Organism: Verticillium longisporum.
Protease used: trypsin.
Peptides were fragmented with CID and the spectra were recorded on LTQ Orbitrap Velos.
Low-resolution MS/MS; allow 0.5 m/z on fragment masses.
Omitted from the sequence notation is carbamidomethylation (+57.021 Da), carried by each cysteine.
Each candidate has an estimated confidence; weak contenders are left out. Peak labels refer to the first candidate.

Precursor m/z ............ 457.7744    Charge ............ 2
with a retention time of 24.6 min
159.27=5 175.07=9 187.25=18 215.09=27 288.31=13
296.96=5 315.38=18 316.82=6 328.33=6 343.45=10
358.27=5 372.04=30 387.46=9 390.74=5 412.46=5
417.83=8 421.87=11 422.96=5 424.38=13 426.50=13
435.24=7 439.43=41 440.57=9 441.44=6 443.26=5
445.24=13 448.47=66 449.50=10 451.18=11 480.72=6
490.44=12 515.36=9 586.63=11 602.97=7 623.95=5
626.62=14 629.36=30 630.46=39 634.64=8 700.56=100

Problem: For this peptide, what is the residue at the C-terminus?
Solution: Residue: arginine (R).

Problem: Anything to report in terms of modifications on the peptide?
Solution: Negative.

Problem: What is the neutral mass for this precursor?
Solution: With 1.00728 as the proton mass, (m/z − 1.00728) × 2 = 913.534 Da.

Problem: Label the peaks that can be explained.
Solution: 175.07 y1, 288.31 y2, 387.46 y3, 515.36 y4, 586.63 y5, 700.56 y6, 215.09 b2, 187.25 a2, 448.47 parent-H2O++

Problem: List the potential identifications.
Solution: TLNAQVLR [near certain, 99%]

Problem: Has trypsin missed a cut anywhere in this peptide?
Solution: Missed cleavages: none.

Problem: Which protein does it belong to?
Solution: Peptidase S8/S53 domain-containing protein (BN1708_008993, A0A0G4MWX0), residues 577 to 584; it is shared, with other genes numbering 1.

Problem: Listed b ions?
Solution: b2.